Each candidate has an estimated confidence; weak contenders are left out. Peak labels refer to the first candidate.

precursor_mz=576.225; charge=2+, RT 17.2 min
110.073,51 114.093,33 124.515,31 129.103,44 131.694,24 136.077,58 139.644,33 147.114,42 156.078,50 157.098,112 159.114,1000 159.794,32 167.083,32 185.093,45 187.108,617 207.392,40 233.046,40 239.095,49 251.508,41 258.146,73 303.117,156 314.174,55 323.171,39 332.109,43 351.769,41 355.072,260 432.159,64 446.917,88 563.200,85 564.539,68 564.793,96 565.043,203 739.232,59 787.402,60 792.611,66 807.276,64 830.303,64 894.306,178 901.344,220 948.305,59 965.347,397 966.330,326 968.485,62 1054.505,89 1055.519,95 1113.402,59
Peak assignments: 156.078: y1+; 303.117: y2+; 432.159: y3+; 563.200: y4+; 807.276: y6+; 894.306: y7+; 965.347: y8+; 187.108: b2+; 258.146: b3+; 830.303: y7-CH4SO+; 901.344: y8-CH4SO+; 159.114: a2+; 110.073: imm H
Best hit: SVASDEMEM(ox)H
Confidence: 99%
Not ruled out: none in contention
Calculated mass: 1150.4271 Da | Bonds covered: 7 of 9 | Organism: Homo sapiens | Precursor neutral mass: 1150.435 Da | Order not fixed by the main ion series: S1-V2, D5-E6

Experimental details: The sample originates from Homo sapiens. Fragmentation mode: HCD.